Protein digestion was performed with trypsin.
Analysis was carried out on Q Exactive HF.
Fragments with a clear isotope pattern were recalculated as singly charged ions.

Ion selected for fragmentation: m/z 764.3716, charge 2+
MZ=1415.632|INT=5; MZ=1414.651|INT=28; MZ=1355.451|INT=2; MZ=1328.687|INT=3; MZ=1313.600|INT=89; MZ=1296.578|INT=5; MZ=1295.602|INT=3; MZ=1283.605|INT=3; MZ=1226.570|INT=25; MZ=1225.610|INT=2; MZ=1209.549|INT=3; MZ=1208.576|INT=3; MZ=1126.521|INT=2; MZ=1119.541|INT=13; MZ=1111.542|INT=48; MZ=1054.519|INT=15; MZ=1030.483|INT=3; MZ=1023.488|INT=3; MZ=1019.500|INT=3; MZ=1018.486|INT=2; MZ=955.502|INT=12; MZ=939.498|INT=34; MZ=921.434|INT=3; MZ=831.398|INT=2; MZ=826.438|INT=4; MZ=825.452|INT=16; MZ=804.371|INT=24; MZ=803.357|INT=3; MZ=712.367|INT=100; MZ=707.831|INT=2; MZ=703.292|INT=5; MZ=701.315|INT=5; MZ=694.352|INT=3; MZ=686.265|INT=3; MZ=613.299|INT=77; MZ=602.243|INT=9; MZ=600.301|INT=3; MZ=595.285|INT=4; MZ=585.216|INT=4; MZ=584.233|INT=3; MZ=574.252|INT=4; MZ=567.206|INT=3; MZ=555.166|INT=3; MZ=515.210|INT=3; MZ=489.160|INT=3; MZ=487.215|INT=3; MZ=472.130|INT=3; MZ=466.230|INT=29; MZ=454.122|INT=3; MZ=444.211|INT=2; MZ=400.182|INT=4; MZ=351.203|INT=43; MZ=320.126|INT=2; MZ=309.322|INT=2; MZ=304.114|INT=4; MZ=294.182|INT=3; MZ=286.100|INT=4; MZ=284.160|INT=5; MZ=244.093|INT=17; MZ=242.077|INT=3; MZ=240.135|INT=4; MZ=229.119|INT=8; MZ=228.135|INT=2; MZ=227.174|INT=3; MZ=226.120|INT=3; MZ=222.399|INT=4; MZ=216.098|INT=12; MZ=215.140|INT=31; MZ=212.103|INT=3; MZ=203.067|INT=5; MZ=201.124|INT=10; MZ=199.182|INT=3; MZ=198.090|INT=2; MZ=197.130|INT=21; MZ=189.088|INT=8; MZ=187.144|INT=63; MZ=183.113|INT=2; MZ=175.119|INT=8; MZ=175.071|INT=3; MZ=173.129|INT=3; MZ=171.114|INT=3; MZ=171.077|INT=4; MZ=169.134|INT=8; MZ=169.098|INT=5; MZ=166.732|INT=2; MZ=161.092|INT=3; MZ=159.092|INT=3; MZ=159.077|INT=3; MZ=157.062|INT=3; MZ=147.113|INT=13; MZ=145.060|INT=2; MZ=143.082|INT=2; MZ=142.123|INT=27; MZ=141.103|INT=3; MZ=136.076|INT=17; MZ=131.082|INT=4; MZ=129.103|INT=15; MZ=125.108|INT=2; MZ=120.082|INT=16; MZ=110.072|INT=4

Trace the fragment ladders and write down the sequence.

The precursor's neutral mass is 1526.729 Da, given m/z 764.3716 and charge 2+.

Start at 19.018 (water plus a proton) and follow the y series from the C-terminus:
y1 147.113: +128.095 = K
y2 294.182: +147.069 = F
y3 351.203: +57.021 = G
y4 466.230: +115.027 = D
y5 613.299: +147.069 = F
y6 712.367: +99.068 = V
y7 825.452: +113.085 = L/I
y8 939.498: +114.046 = N
y9 1054.519: +115.021 = D
y10 1111.542: +57.023 = G
y11 1226.570: +115.028 = D
y12 1313.600: +87.030 = S
y13 1414.651: +101.051 = T
Spacing between the final y ion and MH+: 113.08 = L/I

b ladder from the N-terminus, baseline proton = 1.007:
b2 215.140: +214.133 = a gap that could be L/I + T
b 703.292: +488.152 = a gap that this step does not resolve

This spectrum was matched to ITSDGDNIVFDGFK, which has a computed mass of 1526.725 Da. The ladders do not distinguish L from I.

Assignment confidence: near certain
Ions assigned: 120.082 = imm. F; 129.103 = y1-H2O; 147.113 = y1; 161.092 = int TS-CO; 171.077 = int TS-H2O; 175.071 = int SD-CO; 187.144 = a2; 189.088 = int TS; 197.130 = b2-H2O; 203.067 = int SD; 215.140 = b2; 228.135 = int NI; 284.160 = b3-H2O; 294.182 = y2; 304.114 = int TSD; 320.126 = int FDG; 351.203 = y3; 400.182 = int GDNI; 466.230 = y4; 595.285 = y5-H2O; 613.299 = y5; 686.265 = b7-NH3; 694.352 = y6-H2O; 703.292 = b7; 707.831 = y13++; 712.367 = y6; 825.452 = y7; 939.498 = y8; 1054.519 = y9; 1111.542 = y10; 1209.549 = y11-NH3; 1226.570 = y11; 1295.602 = y12-H2O; 1296.578 = y12-NH3; 1313.600 = y12; 1414.651 = y13